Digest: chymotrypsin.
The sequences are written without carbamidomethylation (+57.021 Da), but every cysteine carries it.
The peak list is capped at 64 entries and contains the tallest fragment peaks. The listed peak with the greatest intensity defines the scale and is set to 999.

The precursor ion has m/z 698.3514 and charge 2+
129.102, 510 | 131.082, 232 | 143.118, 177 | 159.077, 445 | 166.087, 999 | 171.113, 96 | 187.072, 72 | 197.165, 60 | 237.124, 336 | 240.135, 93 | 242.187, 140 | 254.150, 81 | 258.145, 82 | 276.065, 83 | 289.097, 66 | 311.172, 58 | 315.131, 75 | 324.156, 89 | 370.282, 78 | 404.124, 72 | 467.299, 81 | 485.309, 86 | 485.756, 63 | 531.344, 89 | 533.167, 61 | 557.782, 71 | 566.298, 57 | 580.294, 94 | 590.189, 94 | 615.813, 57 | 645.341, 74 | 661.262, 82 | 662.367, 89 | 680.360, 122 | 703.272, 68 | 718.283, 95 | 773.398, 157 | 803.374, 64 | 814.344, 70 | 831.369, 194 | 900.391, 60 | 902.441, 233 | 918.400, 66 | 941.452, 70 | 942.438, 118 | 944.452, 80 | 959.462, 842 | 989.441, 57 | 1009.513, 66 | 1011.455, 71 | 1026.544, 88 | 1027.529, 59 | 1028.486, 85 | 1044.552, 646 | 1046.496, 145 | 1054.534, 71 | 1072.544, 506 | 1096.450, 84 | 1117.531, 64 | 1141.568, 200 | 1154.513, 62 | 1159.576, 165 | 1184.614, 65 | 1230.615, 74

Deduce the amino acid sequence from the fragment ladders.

The neutral mass is 1394.688 Da for the 2+ precursor at m/z 698.3514.

y ladder as read from the C-terminus, with water plus a proton (19.018) as the base:
y1 166.087: +147.069 = F
y2 237.124: +71.037 = A
y3 324.156: +87.032 = S
y? 1154.513: +830.357 = a stretch of undetermined residues
Gap between the last y ion and the whole peptide (MH+): 241.18 = a gap, perhaps K + L/I

Reading from the N-terminal end, the b series starts at a proton (1.007):
b2 242.187: +241.180 = a gap, perhaps K + L/I
b3 370.282: +128.095 = K
b4 485.309: +115.027 = D
b5 645.341: +160.032 = C(+57.02)
b6 773.398: +128.057 = Q
b7 902.441: +129.043 = E
b8 959.462: +57.021 = G
b9 1072.544: +113.082 = L/I
b10 1159.576: +87.032 = S
b11 1230.615: +71.039 = A
Beyond the last b ion, up to the whole peptide (MH+, less water): 147.07 = F

What the steps support is [gap 241.180]KDCQEGLSAF; they leave the rest open. Mass does not tell L from I, so L stands for either.

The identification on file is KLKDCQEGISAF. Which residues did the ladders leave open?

241.180 Da is KL, whose residues add up to 241.179.
Calculated mass 1394.686 Da; observed 1394.688 Da.

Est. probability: 0.99
Annotation: 166.087 is y1+; 959.462 is b8+; 1044.552 is a9+; 1072.544 is b9+; 159.077 is internal SA; 237.124 is y2+; 902.441 is b7+; 131.082 is internal SA-CO; 1141.568 is b10-H2O+; 143.118 is internal GI-CO; 1159.576 is b10+; 773.398 is b6+; 242.187 is b2+; 942.438 is b8-NH3+; 171.113 is internal GI; 580.294 is b10++; 240.135 is internal GIS-H2O; 324.156 is y3+; 485.309 is b4+; 276.065 is internal DC; 258.145 is internal GIS; 467.299 is b4-H2O+; 370.282 is b3+; 315.131 is internal QEG; 645.341 is b5+; 1230.615 is b11+; 187.072 is internal EG; 404.124 is internal DCQ; 1054.534 is b9-H2O+; 941.452 is b8-H2O+; 289.097 is internal CQ; 1154.513 is y10+; 533.167 is internal DCQE; 615.813 is b11++